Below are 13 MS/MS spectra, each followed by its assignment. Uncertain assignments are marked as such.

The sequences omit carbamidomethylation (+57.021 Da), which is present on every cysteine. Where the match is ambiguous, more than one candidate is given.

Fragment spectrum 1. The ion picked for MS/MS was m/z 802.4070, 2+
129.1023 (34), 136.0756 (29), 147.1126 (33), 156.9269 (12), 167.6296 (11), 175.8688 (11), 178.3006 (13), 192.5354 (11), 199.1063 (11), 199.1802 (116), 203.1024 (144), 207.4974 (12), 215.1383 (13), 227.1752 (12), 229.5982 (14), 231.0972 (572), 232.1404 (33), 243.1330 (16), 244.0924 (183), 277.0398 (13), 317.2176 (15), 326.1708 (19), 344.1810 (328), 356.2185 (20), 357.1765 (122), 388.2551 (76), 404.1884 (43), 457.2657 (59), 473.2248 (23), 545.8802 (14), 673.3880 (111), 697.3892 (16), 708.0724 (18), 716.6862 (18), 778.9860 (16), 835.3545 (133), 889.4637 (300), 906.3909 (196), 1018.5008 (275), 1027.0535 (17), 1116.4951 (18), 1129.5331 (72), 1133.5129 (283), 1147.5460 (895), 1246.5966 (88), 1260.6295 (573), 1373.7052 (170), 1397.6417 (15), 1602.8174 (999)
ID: TEIITFTAM[Oxidation]M[Oxidation]KSAK [good, 90%]
Modifications: oxidation on M9 and oxidation on M10
Precursor mass error: -0.2 ppm
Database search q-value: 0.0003
Protein's organism: Homo sapiens
Order not shown by the fragments: T1-E2, T5-A13
Matched peaks: {"y1": 147.11, "y10": 1147.55, "y11": 1260.63, "y12": 1373.71, "b2": 231.10, "b3": 344.18, "b4": 457.27, "y1-H2O": 129.10, "y10-H2O": 1129.53, "b3-H2O": 326.17, "a2": 203.10, "int(II-CO)": 199.18, "int(IT)": 215.14, "int(II)": 227.18, "int(EI)": 243.13, "int(EII)": 356.22}

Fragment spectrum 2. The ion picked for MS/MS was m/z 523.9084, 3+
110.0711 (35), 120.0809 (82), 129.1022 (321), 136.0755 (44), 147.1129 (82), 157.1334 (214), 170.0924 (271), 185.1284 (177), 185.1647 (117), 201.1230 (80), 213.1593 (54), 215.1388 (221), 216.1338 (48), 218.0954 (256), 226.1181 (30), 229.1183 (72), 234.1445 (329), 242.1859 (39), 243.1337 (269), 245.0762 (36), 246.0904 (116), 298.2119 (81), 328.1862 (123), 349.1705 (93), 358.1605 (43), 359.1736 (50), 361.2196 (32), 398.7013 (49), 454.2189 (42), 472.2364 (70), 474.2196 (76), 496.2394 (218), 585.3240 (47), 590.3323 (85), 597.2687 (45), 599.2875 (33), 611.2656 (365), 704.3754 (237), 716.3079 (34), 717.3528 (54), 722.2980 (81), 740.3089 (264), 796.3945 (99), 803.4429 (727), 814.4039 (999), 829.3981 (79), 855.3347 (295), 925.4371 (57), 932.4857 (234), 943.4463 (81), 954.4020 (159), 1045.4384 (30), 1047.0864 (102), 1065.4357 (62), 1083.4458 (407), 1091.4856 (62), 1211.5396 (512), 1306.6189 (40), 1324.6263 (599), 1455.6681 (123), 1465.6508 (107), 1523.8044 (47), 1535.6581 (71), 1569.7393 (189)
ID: NMIKEVDEDFDSK [firm, 99%]
Modifications: none
Precursor mass error: +0.3 ppm
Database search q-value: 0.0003
Protein's organism: Homo sapiens
Order not shown by the fragments: none
Matched peaks: {"y1": 147.11, "y2": 234.14, "y3": 349.17, "y4": 496.24, "y5": 611.27, "y6": 740.31, "y7": 855.33, "y8": 954.40, "y9": 1083.45, "y10": 1211.54, "y11": 1324.63, "y12": 1455.67, "b2": 246.09, "b3": 359.17, "y1-H2O": 129.10, "y2-H2O": 216.13, "y6-H2O": 722.30, "y9-H2O": 1065.44, "y10-H2O++": 597.27, "y11-H2O": 1306.62, "b5-NH3": 599.29, "a2": 218.10, "int(EV-CO)": 201.12, "int(EV)": 229.12, "int(IK)": 242.19, "int(DE)": 245.08, "int(KEVD)": 472.24, "imm. F": 120.08}

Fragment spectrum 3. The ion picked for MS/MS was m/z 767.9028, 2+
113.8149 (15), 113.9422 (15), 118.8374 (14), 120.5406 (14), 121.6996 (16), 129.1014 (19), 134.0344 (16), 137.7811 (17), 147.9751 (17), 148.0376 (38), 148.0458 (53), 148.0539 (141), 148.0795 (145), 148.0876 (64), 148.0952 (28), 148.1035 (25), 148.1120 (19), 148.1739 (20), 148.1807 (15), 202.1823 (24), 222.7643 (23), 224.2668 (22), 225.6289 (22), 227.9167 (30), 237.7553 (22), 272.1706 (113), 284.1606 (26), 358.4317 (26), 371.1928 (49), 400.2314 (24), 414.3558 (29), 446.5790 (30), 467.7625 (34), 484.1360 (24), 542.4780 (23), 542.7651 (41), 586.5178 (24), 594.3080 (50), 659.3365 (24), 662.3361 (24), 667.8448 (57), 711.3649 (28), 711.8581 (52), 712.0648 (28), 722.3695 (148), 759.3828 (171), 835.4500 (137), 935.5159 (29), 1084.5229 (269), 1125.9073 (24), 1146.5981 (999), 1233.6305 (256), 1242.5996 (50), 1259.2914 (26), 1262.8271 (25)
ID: LSTSPDVIQGHQPR [firm, 99%]
Modifications: none
Precursor mass error: +0.7 ppm
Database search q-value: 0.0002
Protein's organism: Homo sapiens
Order not shown by the fragments: P5-D6, G10-H11, P13-R14
Matched peaks: {"y2": 272.17, "y3": 400.23, "y5": 594.31, "y6": 722.37, "y7": 835.45, "y8++": 467.76, "y10": 1146.60, "y11": 1233.63, "y12++": 667.84, "y13++": 711.36, "y12-NH3++": 659.34, "b3-H2O": 284.16, "b4-H2O": 371.19, "parent-NH3++": 759.38}

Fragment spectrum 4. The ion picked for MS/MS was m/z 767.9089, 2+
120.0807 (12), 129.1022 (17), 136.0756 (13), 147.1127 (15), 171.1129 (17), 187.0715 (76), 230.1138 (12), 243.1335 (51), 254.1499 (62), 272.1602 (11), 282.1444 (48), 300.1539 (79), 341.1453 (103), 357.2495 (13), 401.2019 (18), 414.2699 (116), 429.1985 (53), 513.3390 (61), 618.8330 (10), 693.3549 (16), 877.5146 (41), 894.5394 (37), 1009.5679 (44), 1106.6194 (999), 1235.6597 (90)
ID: EGLERKLCM[Oxidation]AALK [good, 90%]
Modifications: oxidation on M9
Precursor mass error: +1.6 ppm
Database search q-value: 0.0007
Protein's organism: Homo sapiens
Order not shown by the fragments: E1-G2, R5-L12
Matched peaks: {"y1": 147.11, "y9": 1106.62, "y10": 1235.66, "b2": 187.07, "b3": 300.15, "b4": 429.20, "y1-H2O": 129.10, "b3-H2O": 282.14, "a3": 272.16, "a4": 401.20, "int(GL)": 171.11, "int(LE)": 243.13}

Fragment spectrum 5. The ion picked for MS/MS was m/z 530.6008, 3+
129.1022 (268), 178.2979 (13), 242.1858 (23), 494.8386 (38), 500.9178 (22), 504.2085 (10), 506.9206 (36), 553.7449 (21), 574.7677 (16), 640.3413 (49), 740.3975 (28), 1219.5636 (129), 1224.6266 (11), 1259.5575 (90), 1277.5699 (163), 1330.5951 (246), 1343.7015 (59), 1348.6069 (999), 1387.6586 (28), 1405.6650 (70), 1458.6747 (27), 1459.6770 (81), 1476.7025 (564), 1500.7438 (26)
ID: KLENEGNTENTGKR [tentative, 60%]
Matched peaks: {"y11": 1219.56, "y12": 1348.61, "b2": 242.19, "y12-H2O": 1330.60}

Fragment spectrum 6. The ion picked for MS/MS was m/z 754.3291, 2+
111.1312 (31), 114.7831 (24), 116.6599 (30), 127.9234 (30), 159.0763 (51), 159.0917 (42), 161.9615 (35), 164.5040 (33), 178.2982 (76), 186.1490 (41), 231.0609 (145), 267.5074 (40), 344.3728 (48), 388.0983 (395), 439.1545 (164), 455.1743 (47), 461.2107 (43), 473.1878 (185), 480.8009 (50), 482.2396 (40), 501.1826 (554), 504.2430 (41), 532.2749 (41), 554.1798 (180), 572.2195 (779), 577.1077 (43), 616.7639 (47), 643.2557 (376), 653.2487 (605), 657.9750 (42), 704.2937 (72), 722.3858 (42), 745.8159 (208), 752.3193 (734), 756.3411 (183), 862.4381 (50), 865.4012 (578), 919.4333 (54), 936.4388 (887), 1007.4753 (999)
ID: FYM[Oxidation]NSQGHSHQR [tentative, 60%]
Matched peaks: {"y8": 936.44, "b4": 572.22, "parent-NH3++": 745.82}

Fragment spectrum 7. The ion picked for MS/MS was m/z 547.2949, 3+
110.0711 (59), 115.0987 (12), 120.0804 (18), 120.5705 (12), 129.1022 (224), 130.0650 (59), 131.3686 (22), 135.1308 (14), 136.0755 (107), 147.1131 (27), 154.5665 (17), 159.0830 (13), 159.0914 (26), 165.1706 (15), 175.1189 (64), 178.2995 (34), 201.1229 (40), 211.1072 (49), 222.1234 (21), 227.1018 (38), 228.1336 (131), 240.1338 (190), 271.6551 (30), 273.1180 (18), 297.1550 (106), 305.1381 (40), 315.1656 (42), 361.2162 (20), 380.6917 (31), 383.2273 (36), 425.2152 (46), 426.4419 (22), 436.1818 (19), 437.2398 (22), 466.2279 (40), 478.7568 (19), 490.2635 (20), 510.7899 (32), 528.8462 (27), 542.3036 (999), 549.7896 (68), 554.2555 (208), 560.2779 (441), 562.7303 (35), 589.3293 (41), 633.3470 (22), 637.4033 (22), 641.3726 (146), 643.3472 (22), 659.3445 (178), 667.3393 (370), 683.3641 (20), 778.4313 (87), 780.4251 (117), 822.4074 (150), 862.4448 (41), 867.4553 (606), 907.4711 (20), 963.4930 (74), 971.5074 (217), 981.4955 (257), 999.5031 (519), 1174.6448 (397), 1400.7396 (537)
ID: [Gln->pyro-Glu]-QKPEPLWHVPAQAR [good, 90%]
Modifications: cyclisation to pyroglutamate on the N-terminus
Precursor mass error: -0.1 ppm
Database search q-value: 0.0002
Protein's organism: Homo sapiens
Order not shown by the fragments: Q1-K2, P3-E4, P5-W7, P10-A13
Matched peaks: {"y1": 175.12, "y5": 542.30, "y5++": 271.66, "y6": 641.37, "y7": 778.43, "y10": 1174.64, "y12": 1400.74, "b2": 240.13, "b2++": 120.57, "b4": 466.23, "b7": 862.44, "b8": 999.50, "b9++": 549.79, "y11-H2O++": 643.35, "b2-H2O": 222.12, "b6-NH3": 659.34, "b8-H2O": 981.50, "a8": 971.51, "int(PE)": 227.10, "int(PAQ)": 297.16, "int(PEPL)": 437.24, "int(PLWHV)": 633.35, "imm. H": 110.07, "imm. W": 159.09}

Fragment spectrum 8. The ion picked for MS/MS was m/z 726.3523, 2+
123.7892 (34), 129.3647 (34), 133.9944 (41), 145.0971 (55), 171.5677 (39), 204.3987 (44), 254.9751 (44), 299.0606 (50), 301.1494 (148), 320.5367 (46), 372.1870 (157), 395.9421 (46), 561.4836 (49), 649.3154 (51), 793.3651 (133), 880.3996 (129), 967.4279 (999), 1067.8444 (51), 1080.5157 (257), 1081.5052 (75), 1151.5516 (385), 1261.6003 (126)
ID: TAQALSSGSGSQETK [good, 90%]
Modifications: none
Precursor mass error: +0.1 ppm
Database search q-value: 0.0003
Protein's organism: Homo sapiens
Order not shown by the fragments: T1-Q3, G8-S9, G10-K15
Matched peaks: {"y6": 649.32, "y8": 793.37, "y9": 880.40, "y10": 967.43, "y11": 1080.52, "y12": 1151.55, "b3": 301.15, "b4": 372.19, "y13-H2O": 1261.60, "a2": 145.10}

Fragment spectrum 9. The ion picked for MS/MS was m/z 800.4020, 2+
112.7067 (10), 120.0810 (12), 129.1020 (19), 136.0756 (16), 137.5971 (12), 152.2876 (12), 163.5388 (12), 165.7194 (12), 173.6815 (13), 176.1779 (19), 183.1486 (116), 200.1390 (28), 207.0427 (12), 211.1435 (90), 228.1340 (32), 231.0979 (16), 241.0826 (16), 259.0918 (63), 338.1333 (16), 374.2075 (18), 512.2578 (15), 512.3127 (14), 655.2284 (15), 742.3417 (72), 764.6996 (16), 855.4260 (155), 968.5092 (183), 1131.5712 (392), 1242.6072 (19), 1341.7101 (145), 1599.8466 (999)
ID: EEPIYIITEYMAK [firm, 99%]
Modifications: none
Precursor mass error: -0.5 ppm
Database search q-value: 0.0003
Protein's organism: Homo sapiens
Order not shown by the fragments: P3-I4, T8-E9, Y10-K13
Matched peaks: {"y4": 512.26, "y6": 742.34, "y7": 855.43, "y8": 968.51, "y9": 1131.57, "y11": 1341.71, "b2": 259.09, "y1-H2O": 129.10, "y2-H2O": 200.14, "b2-H2O": 241.08, "b3-H2O": 338.13, "a2": 231.10, "int(PI-CO)": 183.15, "int(PI)": 211.14, "int(PIY)": 374.21, "imm. Y": 136.08}

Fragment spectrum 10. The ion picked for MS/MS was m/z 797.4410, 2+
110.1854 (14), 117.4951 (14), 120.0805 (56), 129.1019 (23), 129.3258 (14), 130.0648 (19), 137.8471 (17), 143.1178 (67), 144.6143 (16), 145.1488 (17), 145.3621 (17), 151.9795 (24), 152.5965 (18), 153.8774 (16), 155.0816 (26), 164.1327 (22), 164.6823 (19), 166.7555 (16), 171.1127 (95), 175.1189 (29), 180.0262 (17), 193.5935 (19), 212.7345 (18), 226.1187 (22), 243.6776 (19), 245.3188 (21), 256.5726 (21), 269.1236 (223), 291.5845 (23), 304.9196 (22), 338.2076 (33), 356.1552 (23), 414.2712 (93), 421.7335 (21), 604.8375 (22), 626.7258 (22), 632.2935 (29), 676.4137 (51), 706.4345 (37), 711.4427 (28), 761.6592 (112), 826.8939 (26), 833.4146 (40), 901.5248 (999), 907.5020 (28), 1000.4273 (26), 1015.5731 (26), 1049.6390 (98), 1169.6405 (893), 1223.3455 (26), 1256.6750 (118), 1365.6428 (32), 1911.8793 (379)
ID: [Gln->pyro-Glu]-QLLSPGNPQGAFLIR [good, 90%]
Modifications: cyclisation to pyroglutamate on the N-terminus
Precursor mass error: -0.0 ppm
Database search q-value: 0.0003
Protein's organism: Homo sapiens
Order not shown by the fragments: Q1-L3, P5-G6, P8-Q9, G10-I14
Matched peaks: {"y1": 175.12, "y6": 676.41, "y8": 901.52, "y9": 1015.57, "y11": 1169.64, "y12": 1256.68, "b3": 338.21, "int(PG)": 155.08, "int(PQ)": 226.12, "int(PGN)": 269.12, "int(SPGN)": 356.16, "imm. F": 120.08}

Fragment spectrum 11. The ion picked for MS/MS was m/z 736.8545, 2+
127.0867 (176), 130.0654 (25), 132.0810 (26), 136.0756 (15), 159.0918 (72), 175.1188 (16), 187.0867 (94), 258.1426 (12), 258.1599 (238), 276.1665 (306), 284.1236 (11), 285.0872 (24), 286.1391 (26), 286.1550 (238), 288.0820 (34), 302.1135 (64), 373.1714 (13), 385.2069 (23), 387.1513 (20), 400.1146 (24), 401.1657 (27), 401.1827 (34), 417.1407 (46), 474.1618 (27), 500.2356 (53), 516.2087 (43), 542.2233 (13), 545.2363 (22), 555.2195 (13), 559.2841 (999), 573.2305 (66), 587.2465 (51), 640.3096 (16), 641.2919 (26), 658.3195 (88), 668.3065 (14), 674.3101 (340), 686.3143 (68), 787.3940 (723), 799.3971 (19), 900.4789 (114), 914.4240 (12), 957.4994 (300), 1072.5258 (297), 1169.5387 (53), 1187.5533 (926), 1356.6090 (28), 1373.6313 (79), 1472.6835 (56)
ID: VWDDGIIDPADTR [firm, 99%]
Modifications: none
Precursor mass error: +0.1 ppm
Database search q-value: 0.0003
Protein's organism: Homo sapiens
Order not shown by the fragments: P9-D11
Matched peaks: {"y1": 175.12, "y2": 276.17, "y5": 559.28, "y6": 674.31, "y7": 787.39, "y8": 900.48, "y9": 957.50, "y10": 1072.53, "y11": 1187.55, "y12": 1373.63, "b2": 286.16, "b3": 401.18, "b4": 516.21, "b5": 573.23, "b6": 686.31, "b7": 799.40, "b8": 914.42, "y11-H2O": 1169.54, "y12-NH3": 1356.61, "b5-H2O": 555.22, "b6-H2O": 668.31, "a2": 258.16, "a5": 545.24, "a6": 658.32, "int(DPA)": 284.12, "int(DGI)": 286.14, "int(DDG)": 288.08, "int(WD)": 302.11, "int(DDGI)": 401.17, "int(WDD)": 417.14, "int(WDDG)": 474.16, "imm. W": 159.09}

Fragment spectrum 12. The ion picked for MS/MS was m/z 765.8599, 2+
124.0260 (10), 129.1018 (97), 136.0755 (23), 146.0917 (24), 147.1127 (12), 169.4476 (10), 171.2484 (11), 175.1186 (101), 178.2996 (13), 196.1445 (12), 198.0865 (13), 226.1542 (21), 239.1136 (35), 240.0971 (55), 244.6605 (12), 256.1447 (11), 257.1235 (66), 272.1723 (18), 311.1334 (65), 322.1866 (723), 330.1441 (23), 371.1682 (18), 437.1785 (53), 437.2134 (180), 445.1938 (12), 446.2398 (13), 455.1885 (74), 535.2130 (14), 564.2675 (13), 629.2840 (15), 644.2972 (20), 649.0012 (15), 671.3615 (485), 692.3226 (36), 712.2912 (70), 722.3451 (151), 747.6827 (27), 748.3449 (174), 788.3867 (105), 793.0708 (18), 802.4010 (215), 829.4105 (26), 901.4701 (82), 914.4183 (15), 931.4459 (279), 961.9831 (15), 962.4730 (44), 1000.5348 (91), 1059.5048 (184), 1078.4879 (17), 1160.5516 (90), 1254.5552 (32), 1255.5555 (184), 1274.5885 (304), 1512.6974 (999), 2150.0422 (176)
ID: QQNTQEMPWNVR [firm, 99%]
Modifications: none
Precursor mass error: +0.5 ppm
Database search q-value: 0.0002
Protein's organism: Homo sapiens
Order not shown by the fragments: P8-V11
Matched peaks: {"y1": 175.12, "y5": 671.36, "y6": 802.40, "y7": 931.45, "y8": 1059.50, "y9": 1160.55, "y10": 1274.59, "b2": 257.12, "b3": 371.17, "y7-NH3": 914.42, "y10-NH3++": 629.28, "b2-H2O": 239.11, "b2-NH3": 240.10, "b4-NH3": 455.19, "b6-NH3": 712.29}

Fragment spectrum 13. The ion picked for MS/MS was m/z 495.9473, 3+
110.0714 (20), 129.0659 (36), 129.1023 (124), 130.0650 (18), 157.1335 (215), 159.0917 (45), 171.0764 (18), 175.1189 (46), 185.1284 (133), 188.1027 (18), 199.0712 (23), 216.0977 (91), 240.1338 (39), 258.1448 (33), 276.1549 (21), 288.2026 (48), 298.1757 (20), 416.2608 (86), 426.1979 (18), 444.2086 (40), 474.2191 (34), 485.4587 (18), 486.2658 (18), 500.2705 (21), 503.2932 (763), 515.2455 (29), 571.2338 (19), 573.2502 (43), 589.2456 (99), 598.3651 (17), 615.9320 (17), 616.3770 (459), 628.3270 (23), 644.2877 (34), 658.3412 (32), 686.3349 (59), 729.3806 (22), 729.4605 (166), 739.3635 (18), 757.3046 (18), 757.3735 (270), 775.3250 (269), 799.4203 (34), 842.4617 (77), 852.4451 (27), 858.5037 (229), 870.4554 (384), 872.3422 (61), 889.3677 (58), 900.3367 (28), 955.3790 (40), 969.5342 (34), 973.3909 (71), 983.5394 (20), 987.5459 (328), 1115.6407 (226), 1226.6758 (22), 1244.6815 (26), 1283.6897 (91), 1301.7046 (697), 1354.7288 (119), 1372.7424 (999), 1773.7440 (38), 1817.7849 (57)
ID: LAGEKEELLSQIR [firm, 99%]
Modifications: none
Precursor mass error: +0.1 ppm
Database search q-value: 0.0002
Protein's organism: Homo sapiens
Order not shown by the fragments: none
Matched peaks: {"y1": 175.12, "y2": 288.20, "y3": 416.26, "y4": 503.29, "y5": 616.38, "y6": 729.46, "y7": 858.50, "y8": 987.55, "y9": 1115.64, "y10": 1244.68, "y11": 1301.70, "y12": 1372.74, "b2": 185.13, "b6": 628.33, "b7": 757.37, "b8": 870.46, "b9": 983.54, "y4-NH3": 486.27, "y5-H2O": 598.37, "y8-H2O": 969.53, "y10-H2O": 1226.68, "y11-H2O": 1283.69, "y12-H2O": 1354.73, "b7-H2O": 739.36, "b8-H2O": 852.45, "a2": 157.13, "a7": 729.38, "a8": 842.46, "int(AG)": 129.07, "int(SQ-CO)": 188.10, "int(SQ)": 216.10, "int(EK-H2O)": 240.13, "int(EK)": 258.14, "int(GEKE)": 444.21, "int(KEEL)": 500.27}

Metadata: The sample analysed here came from Homo sapiens. The peptides result from digestion with trypsin. The experiment used Orbitrap Fusion Lumos as its mass spectrometer. Note that fragments of known charge are reported as if singly charged.